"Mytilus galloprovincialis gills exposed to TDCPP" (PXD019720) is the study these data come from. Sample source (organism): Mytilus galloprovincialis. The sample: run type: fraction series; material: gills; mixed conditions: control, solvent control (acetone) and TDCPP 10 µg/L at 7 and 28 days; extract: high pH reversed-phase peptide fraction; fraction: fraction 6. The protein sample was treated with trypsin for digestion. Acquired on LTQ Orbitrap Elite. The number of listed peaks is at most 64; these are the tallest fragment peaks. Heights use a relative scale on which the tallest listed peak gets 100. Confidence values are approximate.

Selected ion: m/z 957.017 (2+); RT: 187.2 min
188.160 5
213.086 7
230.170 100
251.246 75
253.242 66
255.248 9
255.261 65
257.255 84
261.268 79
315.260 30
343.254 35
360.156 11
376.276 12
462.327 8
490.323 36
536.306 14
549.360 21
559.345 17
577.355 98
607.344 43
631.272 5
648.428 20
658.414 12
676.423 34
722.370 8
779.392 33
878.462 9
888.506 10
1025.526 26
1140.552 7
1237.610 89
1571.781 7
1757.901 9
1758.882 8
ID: (tmt)-IFSVPDFVGDAC(cam)K(tmt)
Certainty: 99%
Calculated monoisotopic mass: 1912.0170 Da
Matched intensity: 63%
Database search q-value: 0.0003
From protein: Major vault protein (MGAL_10B062589, A0A8B6C847)
Location: 562-574
Peak labels: int(PD) at 213.086; whole tag at 230.170; a1 at 315.260; b1 at 343.254; int(PDF) at 360.156; y1 at 376.276; a2 at 462.327; b2 at 490.323; y2 at 536.306; a3 at 549.360; b3-H2O at 559.345; b3 at 577.355; y3 at 607.344; int(PDFVGD) at 631.272; a4 at 648.428; b4-H2O at 658.414; b4 at 676.423; y4 at 722.370; y5 at 779.392; y6 at 878.462; b6 at 888.506; y7 at 1025.526; y8 at 1140.552; y9 at 1237.610